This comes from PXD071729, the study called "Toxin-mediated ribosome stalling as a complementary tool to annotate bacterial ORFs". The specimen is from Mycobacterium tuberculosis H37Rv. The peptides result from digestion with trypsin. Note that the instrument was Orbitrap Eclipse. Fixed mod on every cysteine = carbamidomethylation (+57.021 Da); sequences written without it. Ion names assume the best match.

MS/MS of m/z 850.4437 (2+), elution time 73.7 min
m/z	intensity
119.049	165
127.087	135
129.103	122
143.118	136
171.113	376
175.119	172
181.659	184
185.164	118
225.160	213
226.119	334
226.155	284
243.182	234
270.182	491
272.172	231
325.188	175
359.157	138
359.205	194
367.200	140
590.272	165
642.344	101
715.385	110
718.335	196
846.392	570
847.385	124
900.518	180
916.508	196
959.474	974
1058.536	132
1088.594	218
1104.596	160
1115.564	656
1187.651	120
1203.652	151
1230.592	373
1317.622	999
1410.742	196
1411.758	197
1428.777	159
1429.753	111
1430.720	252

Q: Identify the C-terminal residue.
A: R, that is, arginine.

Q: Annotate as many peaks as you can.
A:
| m/z | ion |
|---|---|
| 175.119 | y1 +R |
| 272.172 | y2 +P |
| 359.205 | y3 +S |
| 590.272 | y5 +CA |
| 718.335 | y6 +Q |
| 846.392 | y7 +Q |
| 959.474 | y8 +L |
| 1058.536 | y9 +V |
| 1115.564 | y10 +G |
| 1230.592 | y11 +D |
| 1317.622 | y12 +S |
| 1430.720 | y13 +L |
| 171.113 | b2 +VA |
| 270.182 | b3 +V |
| 642.344 | b7 |
| 143.118 | a2 |
| 359.157 | internal SDGV |

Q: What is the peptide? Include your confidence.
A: {"VAVLSDGVLQQCASPR": 0.99}

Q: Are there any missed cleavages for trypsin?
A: Missed cleavages: none.